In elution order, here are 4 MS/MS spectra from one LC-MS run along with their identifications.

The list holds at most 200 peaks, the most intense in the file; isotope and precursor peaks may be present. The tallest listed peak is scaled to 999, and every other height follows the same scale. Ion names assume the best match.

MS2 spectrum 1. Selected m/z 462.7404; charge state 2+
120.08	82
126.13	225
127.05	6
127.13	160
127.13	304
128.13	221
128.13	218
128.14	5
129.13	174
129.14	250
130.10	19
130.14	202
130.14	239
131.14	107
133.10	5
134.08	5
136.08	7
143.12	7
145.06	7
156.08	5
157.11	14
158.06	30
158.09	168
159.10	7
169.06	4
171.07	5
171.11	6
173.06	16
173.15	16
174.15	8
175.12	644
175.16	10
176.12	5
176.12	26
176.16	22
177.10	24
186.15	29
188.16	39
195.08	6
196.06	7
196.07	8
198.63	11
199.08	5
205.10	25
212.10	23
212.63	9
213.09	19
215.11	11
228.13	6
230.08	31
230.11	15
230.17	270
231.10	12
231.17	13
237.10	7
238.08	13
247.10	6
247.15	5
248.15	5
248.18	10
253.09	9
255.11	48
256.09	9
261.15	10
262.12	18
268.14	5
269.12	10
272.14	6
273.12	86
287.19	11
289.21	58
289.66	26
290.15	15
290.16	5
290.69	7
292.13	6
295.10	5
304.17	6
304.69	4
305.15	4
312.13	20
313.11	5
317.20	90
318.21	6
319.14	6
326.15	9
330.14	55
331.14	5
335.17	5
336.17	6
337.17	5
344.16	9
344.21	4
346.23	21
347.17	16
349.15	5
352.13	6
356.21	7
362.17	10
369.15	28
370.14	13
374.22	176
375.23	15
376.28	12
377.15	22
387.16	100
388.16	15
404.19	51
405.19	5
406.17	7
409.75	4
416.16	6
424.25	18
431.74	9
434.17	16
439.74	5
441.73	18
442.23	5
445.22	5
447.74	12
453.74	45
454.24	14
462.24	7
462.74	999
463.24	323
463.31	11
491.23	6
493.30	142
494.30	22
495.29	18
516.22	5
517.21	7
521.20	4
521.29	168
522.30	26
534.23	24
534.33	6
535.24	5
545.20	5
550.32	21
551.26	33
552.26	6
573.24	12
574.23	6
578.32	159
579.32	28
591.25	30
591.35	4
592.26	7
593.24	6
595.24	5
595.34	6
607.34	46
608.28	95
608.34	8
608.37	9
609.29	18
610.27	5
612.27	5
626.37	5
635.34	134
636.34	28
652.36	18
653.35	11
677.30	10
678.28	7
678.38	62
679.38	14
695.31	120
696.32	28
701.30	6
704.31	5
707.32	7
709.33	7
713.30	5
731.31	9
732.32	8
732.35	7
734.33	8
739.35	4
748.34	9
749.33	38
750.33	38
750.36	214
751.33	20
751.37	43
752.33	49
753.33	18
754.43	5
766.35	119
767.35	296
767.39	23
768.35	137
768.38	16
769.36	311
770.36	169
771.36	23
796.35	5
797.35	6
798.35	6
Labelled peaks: immonium F at 120.08, tag reporter at 126.13, tag reporter at 127.13, tag reporter at 127.13, tag reporter at 128.13, tag reporter at 128.13, tag reporter at 128.14, tag reporter at 129.13, tag reporter at 129.14, tag reporter at 130.14, tag reporter at 130.14, tag reporter at 131.14, internal GD-CO at 145.06, y1-H2O at 157.11, y1-NH3 at 158.09, y1-NH3 isotope at 159.10, internal GD at 173.06, y1 at 175.12, y1 isotope at 176.12, internal GF-CO at 177.10, internal GF at 205.10, internal GGD at 230.08, tag ion at 230.17, tag ion isotope at 231.17, internal GFG at 262.12, y2-H2O at 272.14, y2-NH3 at 273.12, a1 at 289.21, y2 at 290.15, b1 at 317.20, b1 isotope at 318.21, internal GFGG at 319.14, y3-NH3 at 330.14, y3-NH3 isotope at 331.14, a2 at 346.23, y3 at 347.17, b2-H2O at 356.21, b2 at 374.22, b2 isotope at 375.23, internal FGGD at 377.15, y4-NH3 at 387.16, y4-NH3 isotope at 388.16, y4 at 404.19, y4 isotope at 405.19, precursor-H2O++ at 453.74, precursor-H2O++ isotope at 454.24, precursor++ at 462.74, precursor++ isotope at 463.24, a3 at 493.30, a3 isotope at 494.30, b3 at 521.29, b3 isotope at 522.30, y5-NH3 at 534.23, y5-NH3 isotope at 535.24, a4 at 550.32, y5 at 551.26, y5 isotope at 552.26, b4 at 578.32, b4 isotope at 579.32, y6-NH3 at 591.25, y6-NH3 isotope at 592.26, a5 at 607.34, y6 at 608.28, a5 isotope at 608.34, y6 isotope at 609.29, b5 at 635.34, b5 isotope at 636.34, b6-H2O at 732.35, b6 at 750.36, b6 isotope at 751.37
Assignment: [+229.1629]-SGFGGDR
How sure: 99%
Theoretical neutral mass: 923.4664 Da; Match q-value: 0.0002; Neutral mass: 923.466 Da

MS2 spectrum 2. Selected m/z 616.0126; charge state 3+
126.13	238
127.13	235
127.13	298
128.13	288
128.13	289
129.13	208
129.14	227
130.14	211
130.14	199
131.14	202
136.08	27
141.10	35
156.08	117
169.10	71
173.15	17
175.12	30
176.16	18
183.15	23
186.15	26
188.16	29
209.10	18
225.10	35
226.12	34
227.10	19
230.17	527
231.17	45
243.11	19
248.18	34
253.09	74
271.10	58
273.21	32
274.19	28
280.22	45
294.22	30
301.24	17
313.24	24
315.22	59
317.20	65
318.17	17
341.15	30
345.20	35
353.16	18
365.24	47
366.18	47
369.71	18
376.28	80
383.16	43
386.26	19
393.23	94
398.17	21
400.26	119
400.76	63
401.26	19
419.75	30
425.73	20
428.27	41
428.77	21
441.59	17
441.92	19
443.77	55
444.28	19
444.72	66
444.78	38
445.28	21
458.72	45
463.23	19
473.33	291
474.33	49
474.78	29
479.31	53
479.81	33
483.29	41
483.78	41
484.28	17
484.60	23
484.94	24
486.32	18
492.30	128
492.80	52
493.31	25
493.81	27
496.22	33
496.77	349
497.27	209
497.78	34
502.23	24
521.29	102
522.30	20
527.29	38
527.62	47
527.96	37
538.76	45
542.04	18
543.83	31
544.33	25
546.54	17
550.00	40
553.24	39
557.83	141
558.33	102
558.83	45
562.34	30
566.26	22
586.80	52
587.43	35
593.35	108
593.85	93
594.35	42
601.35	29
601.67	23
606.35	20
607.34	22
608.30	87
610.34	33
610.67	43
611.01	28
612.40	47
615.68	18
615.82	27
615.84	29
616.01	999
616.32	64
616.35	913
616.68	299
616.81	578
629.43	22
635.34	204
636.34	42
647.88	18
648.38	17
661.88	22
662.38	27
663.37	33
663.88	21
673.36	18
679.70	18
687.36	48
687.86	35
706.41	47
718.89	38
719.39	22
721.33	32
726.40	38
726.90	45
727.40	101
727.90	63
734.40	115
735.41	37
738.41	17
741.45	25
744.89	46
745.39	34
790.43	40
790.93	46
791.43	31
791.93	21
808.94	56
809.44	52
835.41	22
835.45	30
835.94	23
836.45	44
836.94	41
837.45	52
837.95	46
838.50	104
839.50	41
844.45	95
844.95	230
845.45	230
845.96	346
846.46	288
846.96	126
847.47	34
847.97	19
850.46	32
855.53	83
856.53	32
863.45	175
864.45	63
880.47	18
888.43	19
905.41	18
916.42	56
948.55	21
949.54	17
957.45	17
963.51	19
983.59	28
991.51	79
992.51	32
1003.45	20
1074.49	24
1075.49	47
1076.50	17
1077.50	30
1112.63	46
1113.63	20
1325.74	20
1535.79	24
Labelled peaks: tag reporter at 126.13, tag reporter at 127.13, tag reporter at 127.13, tag reporter at 128.13, tag reporter at 128.13, tag reporter at 129.13, tag reporter at 129.14, tag reporter at 130.14, tag reporter at 130.14, tag reporter at 131.14, immonium Y at 136.08, tag ion at 230.17, tag ion isotope at 231.17, y3++ at 315.22, a1 at 365.24, y1 at 376.28, b1 at 393.23, y5-NH3++ at 419.75, y5++ at 428.27, y5++ isotope at 428.77, y2 at 473.33, y2 isotope at 474.33, y6-H2O++ at 483.29, y6-NH3++ at 483.78, y6-NH3++ isotope at 484.28, y6++ at 492.30, y6++ isotope at 492.80, b2 at 521.29, b2 isotope at 522.30, y8++ at 606.35, a3 at 607.34, precursor-NH3+++ at 610.34, precursor-NH3+++ isotope at 610.67, precursor-NH3+++ 2nd isotope at 611.01, y3-NH3 at 612.40, precursor+++ at 616.01, precursor+++ isotope at 616.35, precursor+++ 2nd isotope at 616.68, y3 at 629.43, b3 at 635.34, b3 isotope at 636.34, y9++ at 663.37, y9++ isotope at 663.88, b9++ at 687.36, b9++ isotope at 687.86, a4 at 706.41, y10-NH3++ at 718.89, y10-NH3++ isotope at 719.39, y10++ at 727.40, y10++ isotope at 727.90, b4 at 734.40, b4 isotope at 735.41, y4-NH3 at 741.45, a5 at 835.45, y5-NH3 at 838.50, y5-NH3 isotope at 839.50, y5 at 855.53, y5 isotope at 856.53, b5 at 863.45, b5 isotope at 864.45, a6 at 963.51, y6 at 983.59, b6 at 991.51, b6 isotope at 992.51, y7 at 1112.63, y7 isotope at 1113.63, y9 at 1325.74
Assignment: [+229.1629]-YQNVEQPERPK[+229.1629]
How sure: 99%
Theoretical neutral mass: 1845.0150 Da; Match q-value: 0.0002; Neutral mass: 1845.016 Da

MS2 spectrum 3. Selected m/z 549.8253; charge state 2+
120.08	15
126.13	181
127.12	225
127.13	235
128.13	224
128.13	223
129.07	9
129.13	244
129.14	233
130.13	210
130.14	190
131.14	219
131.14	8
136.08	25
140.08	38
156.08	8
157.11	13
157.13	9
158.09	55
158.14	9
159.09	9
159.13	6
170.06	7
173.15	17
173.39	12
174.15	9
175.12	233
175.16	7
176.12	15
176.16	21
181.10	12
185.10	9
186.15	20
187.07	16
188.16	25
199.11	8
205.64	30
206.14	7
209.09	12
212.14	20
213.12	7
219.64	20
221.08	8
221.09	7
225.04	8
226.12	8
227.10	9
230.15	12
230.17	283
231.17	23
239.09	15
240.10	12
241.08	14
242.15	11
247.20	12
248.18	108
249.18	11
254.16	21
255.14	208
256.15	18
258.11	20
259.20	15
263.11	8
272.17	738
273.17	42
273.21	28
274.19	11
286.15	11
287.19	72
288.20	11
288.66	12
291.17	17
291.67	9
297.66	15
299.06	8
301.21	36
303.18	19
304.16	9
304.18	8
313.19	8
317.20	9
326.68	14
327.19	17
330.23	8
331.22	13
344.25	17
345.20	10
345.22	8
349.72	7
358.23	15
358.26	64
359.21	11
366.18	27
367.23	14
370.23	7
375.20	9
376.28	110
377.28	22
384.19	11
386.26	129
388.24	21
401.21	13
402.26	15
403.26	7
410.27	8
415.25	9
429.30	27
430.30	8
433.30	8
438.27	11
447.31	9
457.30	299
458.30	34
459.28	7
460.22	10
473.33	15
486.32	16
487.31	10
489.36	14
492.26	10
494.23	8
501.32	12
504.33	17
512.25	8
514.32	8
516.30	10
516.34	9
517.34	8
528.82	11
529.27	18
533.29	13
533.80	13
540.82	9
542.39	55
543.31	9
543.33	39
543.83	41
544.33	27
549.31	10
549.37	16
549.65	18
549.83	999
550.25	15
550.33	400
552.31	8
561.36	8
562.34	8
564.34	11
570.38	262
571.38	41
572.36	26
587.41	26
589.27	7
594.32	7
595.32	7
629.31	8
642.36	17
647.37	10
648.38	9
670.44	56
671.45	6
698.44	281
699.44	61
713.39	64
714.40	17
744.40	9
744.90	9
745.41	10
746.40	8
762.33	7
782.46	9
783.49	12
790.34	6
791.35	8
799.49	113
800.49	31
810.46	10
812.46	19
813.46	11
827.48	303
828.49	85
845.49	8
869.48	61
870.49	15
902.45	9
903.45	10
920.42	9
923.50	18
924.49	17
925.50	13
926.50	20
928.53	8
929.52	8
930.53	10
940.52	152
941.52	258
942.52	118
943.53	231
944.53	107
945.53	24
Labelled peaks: tag reporter at 126.13, tag reporter at 127.12, tag reporter at 127.13, tag reporter at 128.13, tag reporter at 128.13, tag reporter at 129.13, tag reporter at 129.14, tag reporter at 130.13, tag reporter at 130.14, tag reporter at 131.14, tag reporter at 131.14, y1-H2O at 157.11, y1-NH3 at 158.09, y1 at 175.12, y1 isotope at 176.12, internal EP-CO at 199.11, internal EP-H2O at 209.09, internal EP at 227.10, tag ion at 230.17, tag ion isotope at 231.17, internal QE-H2O at 240.10, internal IQ at 242.15, y2-H2O at 254.16, y2-NH3 at 255.14, y2-NH3 isotope at 256.15, internal QE at 258.11, a1 at 259.20, y2 at 272.17, y2 isotope at 273.17, b1 at 287.19, internal AIQ at 313.19, a2 at 358.26, y3-NH3 at 384.19, b2 at 386.26, y3 at 401.21, a3 at 429.30, a3 isotope at 430.30, b3 at 457.30, b3 isotope at 458.30, y4-NH3 at 512.25, y4 at 529.27, precursor-H2O++ at 540.82, a4 at 542.39, precursor++ at 549.83, precursor++ isotope at 550.33, b4 at 570.38, b4 isotope at 571.38, y5 at 642.36, a5 at 670.44, a5 isotope at 671.45, b5 at 698.44, b5 isotope at 699.44, y6 at 713.39, y6 isotope at 714.40, a6 at 799.49, a6 isotope at 800.49, b6-NH3 at 810.46, y7 at 812.46, y7 isotope at 813.46, b6 at 827.48, b6 isotope at 828.49
Assignment: [+229.1629]-GVAIQEPR
How sure: 99%
Theoretical neutral mass: 1097.6396 Da; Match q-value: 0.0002; Neutral mass: 1097.636 Da

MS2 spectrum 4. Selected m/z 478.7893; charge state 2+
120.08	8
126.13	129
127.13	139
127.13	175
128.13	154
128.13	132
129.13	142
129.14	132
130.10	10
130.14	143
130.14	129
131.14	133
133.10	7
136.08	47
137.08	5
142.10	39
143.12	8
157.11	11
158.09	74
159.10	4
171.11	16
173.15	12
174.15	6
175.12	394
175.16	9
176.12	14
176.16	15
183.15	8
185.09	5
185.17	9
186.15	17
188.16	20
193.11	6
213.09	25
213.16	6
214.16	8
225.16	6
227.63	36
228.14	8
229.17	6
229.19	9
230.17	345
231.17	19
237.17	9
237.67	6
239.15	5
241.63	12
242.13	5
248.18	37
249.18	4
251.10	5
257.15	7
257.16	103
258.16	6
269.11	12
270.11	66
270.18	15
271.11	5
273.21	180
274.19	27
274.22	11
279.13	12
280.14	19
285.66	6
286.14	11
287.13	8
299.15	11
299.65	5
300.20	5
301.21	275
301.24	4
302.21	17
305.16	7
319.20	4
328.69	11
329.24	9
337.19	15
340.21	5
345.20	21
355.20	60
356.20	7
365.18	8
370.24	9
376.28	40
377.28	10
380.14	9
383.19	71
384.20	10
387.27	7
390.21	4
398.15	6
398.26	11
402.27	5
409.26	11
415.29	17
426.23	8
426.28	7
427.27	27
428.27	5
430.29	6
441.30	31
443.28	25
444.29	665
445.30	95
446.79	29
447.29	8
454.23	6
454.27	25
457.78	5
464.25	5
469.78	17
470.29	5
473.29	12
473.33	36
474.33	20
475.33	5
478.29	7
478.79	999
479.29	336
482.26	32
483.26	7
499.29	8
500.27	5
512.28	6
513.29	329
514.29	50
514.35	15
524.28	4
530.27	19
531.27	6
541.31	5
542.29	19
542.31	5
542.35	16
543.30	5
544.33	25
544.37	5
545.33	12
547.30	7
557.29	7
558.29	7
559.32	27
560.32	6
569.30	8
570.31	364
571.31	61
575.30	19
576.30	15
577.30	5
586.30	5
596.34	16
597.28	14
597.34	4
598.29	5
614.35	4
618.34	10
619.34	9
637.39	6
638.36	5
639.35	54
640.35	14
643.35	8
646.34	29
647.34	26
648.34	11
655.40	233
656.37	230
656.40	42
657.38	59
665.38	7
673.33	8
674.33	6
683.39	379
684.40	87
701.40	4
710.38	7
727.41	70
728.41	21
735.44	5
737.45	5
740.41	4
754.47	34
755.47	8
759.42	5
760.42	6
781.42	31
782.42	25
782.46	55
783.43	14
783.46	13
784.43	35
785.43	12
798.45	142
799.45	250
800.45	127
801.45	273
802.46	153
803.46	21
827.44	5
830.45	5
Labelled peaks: tag reporter at 126.13, tag reporter at 127.13, tag reporter at 127.13, tag reporter at 128.13, tag reporter at 128.13, tag reporter at 129.13, tag reporter at 129.14, tag reporter at 130.14, tag reporter at 130.14, tag reporter at 131.14, internal GL-CO at 143.12, y1-H2O at 157.11, y1-NH3 at 158.09, y1-NH3 isotope at 159.10, internal GL at 171.11, y1 at 175.12, y1 isotope at 176.12, internal PD-CO at 185.09, internal LV-CO at 185.17, internal PD at 213.09, internal LV at 213.16, tag ion at 230.17, tag ion isotope at 231.17, y2-NH3 at 257.16, y2-NH3 isotope at 258.16, internal PDG at 270.11, internal GLV at 270.18, internal PDG isotope at 271.11, a1 at 273.21, y2 at 274.19, a1 isotope at 274.22, internal DGL at 286.14, b1 at 301.21, b1 isotope at 302.21, y6++ at 328.69, y3-NH3 at 370.24, internal PDGL at 383.19, internal PDGL isotope at 384.20, y3 at 387.27, b2 at 398.26, y4-H2O at 426.28, y4-NH3 at 427.27, y4-NH3 isotope at 428.27, y4 at 444.29, y4 isotope at 445.30, precursor-H2O++ at 469.78, precursor-H2O++ isotope at 470.29, precursor++ at 478.79, precursor++ isotope at 479.29, internal PDGLV at 482.26, internal PDGLV isotope at 483.26, b3 at 513.29, b3 isotope at 514.29, y5-H2O at 541.31, y5-NH3 at 542.29, a4 at 542.31, y5-NH3 isotope at 543.30, y5 at 559.32, y5 isotope at 560.32, b4 at 570.31, b4 isotope at 571.31, y6-H2O at 638.36, y6-NH3 at 639.35, y6-NH3 isotope at 640.35, a5 at 655.40, y6 at 656.37, a5 isotope at 656.40, y6 isotope at 657.38, b5-H2O at 665.38, b5 at 683.39, b5 isotope at 684.40, a6 at 754.47, a6 isotope at 755.47, b6 at 782.46, b6 isotope at 783.46
Assignment: [+229.1629]-APDGLVR
How sure: 99%
Theoretical neutral mass: 955.5654 Da; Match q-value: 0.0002; Neutral mass: 955.564 Da

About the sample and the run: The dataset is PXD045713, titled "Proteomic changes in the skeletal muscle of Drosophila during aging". The specimen is from Drosophila melanogaster. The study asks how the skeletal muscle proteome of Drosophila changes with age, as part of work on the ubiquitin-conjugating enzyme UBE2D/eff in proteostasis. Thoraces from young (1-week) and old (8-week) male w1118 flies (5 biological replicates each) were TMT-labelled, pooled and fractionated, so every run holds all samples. Recorded for this sample: run type: fraction series; strain: w1118; material: thorax (skeletal muscle), male; mixed conditions: age 1 week and 8 weeks; fraction: 12. Digestion: trypsin. Fragmentation: HCD; instrument: Orbitrap Fusion.